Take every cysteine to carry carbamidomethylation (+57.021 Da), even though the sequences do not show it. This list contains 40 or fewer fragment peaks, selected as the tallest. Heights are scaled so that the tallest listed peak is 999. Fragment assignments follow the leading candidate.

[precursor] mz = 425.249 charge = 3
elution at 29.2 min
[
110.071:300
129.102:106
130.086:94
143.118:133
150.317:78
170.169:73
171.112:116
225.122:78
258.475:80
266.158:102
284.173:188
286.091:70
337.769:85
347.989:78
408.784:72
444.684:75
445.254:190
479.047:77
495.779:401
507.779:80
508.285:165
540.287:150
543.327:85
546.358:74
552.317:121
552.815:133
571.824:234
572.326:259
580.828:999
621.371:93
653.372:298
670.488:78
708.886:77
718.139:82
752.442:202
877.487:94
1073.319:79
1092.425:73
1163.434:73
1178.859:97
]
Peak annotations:
| m/z | ion |
|---|---|
| 284.173 | y2 |
| 540.287 | y5 |
| 653.372 | y6 |
| 752.442 | y7 |
| 445.254 | y8(2+) |
| 495.779 | y9(2+) |
| 552.317 | y10(2+) |
| 580.828 | y11(2+) |
| 171.112 | b2 |
| 621.371 | b6 |
| 129.102 | y1-H2O |
| 130.086 | y1-NH3 |
| 266.158 | y2-H2O |
| 571.824 | y11-H2O(2+) |
| 143.118 | a2 |
| 110.071 | immonium H |
| 552.815 | y10(2+)+i |
| 572.326 | y11-H2O(2+)+i |
Best hit: LGITHVLNAAHK (0.99)
Modified residues: none; Molecular formula: C57H96N18O15; Calculated mass: 1272.7303 Da; Order not shown by the fragments: N8-A10, H11-K12

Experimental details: How were the ions fragmented? By HCD. Material: synthetic peptides.